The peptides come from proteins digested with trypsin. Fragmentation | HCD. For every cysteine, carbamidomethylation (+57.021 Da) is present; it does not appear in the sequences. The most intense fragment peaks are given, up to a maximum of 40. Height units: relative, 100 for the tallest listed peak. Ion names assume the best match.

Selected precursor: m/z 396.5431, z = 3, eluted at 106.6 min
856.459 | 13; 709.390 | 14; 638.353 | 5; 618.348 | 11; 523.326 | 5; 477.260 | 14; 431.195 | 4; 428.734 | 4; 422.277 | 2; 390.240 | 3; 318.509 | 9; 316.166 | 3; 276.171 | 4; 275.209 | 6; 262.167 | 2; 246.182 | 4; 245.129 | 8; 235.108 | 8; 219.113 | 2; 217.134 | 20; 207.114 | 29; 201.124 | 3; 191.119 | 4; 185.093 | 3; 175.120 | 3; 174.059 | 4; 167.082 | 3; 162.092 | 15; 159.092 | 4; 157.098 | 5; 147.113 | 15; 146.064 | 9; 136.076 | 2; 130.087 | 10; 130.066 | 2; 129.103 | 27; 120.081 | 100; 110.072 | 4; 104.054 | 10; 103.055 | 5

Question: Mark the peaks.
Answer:
120.081: F immonium
207.114: a_2
129.103: y_1-H2O
217.134: PF-CO internal
147.113: y_1
709.390: y_6
477.260: y_8 2+
856.459: y_7
130.087: y_1-NH3
318.509: y_8 3+
235.108: b_2
245.129: PF internal
275.209: y_2
638.353: y_5
157.098: SP-CO internal
523.326: y_4
431.195: PFAD internal
428.734: y_7 2+
276.171: FK internal
191.119: FA-CO internal
185.093: SP internal
167.082: SP-H2O internal
316.166: PFA internal
422.277: y_3
219.113: FA internal
262.167: y_4 2+

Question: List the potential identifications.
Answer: FSPFADTFKK - confident, 99%